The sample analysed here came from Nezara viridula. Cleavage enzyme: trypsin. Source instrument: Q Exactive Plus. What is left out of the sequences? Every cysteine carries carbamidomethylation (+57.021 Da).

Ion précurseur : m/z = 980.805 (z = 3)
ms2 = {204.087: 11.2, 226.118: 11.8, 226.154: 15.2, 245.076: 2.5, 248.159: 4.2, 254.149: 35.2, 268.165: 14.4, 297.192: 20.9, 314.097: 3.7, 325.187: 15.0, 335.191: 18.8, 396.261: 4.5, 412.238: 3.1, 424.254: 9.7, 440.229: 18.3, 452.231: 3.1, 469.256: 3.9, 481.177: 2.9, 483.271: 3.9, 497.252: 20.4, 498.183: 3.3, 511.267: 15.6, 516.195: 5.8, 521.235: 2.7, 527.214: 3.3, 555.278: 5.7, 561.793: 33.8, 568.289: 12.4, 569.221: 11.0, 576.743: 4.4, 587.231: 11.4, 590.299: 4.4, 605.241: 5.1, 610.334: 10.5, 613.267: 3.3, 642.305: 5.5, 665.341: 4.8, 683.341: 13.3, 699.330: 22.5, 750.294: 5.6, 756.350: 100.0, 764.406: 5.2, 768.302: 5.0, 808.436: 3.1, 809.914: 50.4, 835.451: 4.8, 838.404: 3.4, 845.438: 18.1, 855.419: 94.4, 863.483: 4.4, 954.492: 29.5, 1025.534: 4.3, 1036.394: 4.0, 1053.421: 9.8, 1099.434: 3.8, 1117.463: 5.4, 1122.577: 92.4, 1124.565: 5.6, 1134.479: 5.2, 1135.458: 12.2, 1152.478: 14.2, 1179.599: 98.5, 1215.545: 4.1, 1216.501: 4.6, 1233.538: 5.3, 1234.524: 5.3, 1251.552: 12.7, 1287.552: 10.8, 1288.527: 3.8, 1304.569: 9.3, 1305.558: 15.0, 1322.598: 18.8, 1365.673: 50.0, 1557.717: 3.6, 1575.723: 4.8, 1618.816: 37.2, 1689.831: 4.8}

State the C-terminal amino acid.
Lysine (K)

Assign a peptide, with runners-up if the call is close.
EDSTTAYNNGVVAPGVWGPAVVGGSGYSTK
Confidence in the match: confident

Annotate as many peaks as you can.
internal-APG at 226.118, b2 at 245.076, y2 at 248.159, internal-PGV at 254.149, internal-VAP at 268.165, b3-H2O at 314.097, internal-VAPG at 325.187, y3 at 335.191, internal-PAVVG at 424.254, internal-PGVW at 440.229, internal-PGVWG at 497.252, b5-H2O at 516.195, y5 at 555.278, y12²⁺ at 561.793, b6-H2O at 587.231, y13²⁺ at 590.299, b6 at 605.241, y6 at 642.305, y14²⁺ at 683.341, y7 at 699.330, b7-H2O at 750.294, y8 at 756.350, b7 at 768.302, y17²⁺ at 809.914, y9-NH3 at 838.404, y18²⁺ at 845.438, y9 at 855.419, y10 at 954.492, y11 at 1025.534, b10-NH3 at 1036.394, b10 at 1053.421, y12 at 1122.577, b11-H2O at 1134.479, b11-NH3 at 1135.458, b11 at 1152.478, y13 at 1179.599, b12-H2O at 1233.538, b12-NH3 at 1234.524, b12 at 1251.552, b13-H2O at 1304.569, b13-NH3 at 1305.558, b13 at 1322.598, y14 at 1365.673, b16-H2O at 1557.717, b16 at 1575.723, y17 at 1618.816

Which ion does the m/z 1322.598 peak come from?
m/z 1322.598 is identified as b13, representing the first 13 residues (EDSTTAYNNGVVA), charge 1+.

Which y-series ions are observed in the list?
y2, y3, y5, y6, y7, y8, y9, y10, y11, y12, y13, y14, y17 and y18.